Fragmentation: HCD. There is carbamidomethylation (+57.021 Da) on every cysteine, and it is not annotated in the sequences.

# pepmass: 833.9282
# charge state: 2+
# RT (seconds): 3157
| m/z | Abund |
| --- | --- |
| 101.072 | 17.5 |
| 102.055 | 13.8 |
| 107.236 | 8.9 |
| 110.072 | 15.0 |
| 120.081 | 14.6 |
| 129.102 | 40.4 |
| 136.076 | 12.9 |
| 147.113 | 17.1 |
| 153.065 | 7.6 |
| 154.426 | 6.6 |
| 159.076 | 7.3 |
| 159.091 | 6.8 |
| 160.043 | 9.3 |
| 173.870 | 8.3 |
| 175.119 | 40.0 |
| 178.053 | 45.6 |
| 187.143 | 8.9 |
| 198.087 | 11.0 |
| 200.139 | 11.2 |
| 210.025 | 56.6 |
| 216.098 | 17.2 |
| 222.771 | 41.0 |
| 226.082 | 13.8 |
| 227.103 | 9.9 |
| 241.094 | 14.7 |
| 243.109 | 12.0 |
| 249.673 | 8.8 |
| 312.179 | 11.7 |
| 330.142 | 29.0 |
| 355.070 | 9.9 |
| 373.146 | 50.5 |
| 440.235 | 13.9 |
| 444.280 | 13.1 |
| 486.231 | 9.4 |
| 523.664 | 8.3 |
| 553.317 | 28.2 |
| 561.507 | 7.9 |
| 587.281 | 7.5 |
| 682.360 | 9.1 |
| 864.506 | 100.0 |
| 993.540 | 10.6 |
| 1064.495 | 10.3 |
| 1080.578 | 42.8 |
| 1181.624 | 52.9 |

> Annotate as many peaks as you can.
864.506 = y7, 1181.624 = y10, 373.146 = b3, 1080.578 = y9, 175.119 = y1, 553.317 = y4, 101.072 = immonium Q, 110.072 = immonium H, 241.094 = b2-H2O, 440.235 = y3, 102.055 = immonium E, 243.109 = int. QN, 312.179 = y2, 993.540 = y8, 227.103 = int. EP, 486.231 = b4, 587.281 = b5

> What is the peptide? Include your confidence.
{"[+43.0058]-SQNLTSEPTLLQHR": "99%"}